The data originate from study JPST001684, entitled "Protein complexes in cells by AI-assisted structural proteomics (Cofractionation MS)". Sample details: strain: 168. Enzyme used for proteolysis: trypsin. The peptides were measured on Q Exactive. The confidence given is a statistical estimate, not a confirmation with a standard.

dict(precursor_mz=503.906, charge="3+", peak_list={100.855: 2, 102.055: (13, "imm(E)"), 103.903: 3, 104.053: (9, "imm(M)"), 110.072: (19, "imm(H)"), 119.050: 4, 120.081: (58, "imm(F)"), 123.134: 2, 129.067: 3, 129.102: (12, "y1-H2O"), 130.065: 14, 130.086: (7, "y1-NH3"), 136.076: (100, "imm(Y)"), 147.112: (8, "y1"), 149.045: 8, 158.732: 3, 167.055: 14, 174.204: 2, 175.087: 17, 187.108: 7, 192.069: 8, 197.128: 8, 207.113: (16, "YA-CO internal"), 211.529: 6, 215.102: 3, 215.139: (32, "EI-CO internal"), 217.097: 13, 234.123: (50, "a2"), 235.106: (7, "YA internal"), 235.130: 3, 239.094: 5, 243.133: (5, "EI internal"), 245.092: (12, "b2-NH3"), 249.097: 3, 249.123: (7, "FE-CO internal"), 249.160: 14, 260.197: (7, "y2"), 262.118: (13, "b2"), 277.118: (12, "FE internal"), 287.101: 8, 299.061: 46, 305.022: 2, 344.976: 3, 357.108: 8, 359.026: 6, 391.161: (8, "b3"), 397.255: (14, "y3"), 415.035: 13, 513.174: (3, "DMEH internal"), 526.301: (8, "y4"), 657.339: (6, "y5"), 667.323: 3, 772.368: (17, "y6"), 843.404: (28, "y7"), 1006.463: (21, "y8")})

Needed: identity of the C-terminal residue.
Lysine (K).

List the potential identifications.
NFEIYADMEHLK
Probability correct: 99%